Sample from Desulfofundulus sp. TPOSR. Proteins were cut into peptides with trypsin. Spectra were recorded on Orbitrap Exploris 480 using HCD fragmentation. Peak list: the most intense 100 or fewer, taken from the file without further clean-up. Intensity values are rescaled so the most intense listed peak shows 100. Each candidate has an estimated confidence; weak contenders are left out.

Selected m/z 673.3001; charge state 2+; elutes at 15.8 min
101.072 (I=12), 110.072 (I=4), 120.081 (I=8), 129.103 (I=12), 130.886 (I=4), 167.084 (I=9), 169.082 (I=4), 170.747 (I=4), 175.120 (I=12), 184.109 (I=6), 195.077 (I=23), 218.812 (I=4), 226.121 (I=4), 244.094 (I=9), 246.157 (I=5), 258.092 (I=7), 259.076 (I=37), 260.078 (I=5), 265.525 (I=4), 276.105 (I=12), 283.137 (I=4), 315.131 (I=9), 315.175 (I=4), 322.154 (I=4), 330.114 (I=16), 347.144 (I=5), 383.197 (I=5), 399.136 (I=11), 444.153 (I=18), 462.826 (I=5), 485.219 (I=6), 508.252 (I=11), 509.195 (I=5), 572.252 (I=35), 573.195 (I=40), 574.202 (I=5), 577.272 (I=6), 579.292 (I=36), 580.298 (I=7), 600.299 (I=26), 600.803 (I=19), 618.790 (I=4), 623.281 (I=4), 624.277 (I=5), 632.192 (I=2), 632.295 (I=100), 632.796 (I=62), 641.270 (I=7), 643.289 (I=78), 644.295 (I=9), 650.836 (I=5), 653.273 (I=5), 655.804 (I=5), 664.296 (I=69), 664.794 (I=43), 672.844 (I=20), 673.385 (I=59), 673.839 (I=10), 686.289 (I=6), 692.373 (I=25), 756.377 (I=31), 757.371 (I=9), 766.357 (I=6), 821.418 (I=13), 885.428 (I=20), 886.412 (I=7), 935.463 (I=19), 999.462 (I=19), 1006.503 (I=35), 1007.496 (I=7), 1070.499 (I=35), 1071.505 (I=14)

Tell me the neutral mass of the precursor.
Using (m/z − 1.00728) × 2, the mass is 1344.586 Da.

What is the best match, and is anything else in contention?
QM[Oxidation]ANEIASYM[Oxidation]R
Confidence: 99%

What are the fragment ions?
101.072 a1 | 175.120 y1 | 244.094 internal-NE | 258.092 b2-H2O | 259.076 b2-NH3 | 260.078 b2-NH3 M+1 | 276.105 b2 | 315.131 internal-ANE | 322.154 y2 | 330.114 b3-NH3 | 347.144 b3 | 444.153 b4-NH3 | 485.219 y3 | 508.252 y4-CH4SO | 572.252 y4 | 573.195 b5-NH3 | 574.202 b5-NH3 M+1 | 579.292 y5-CH4SO | 580.298 y5-CH4SO M+1 | 643.289 y5 | 644.295 y5 M+1 | 664.296 p-H2O²⁺ | 664.794 p-H2O²⁺ M+1 | 686.289 b6-NH3 | 692.373 y6-CH4SO | 756.377 y6 | 821.418 y7-CH4SO | 885.428 y7 | 935.463 y8-CH4SO | 999.462 y8 | 1006.503 y9-CH4SO | 1070.499 y9 | 1071.505 y9 M+1

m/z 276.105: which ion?
You are looking at b2 at m/z 276.105, which corresponds to the first 2 residues (QM), charge 1+.

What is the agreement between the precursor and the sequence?
Theory gives m/z 673.2974; the error is then +4.0 ppm.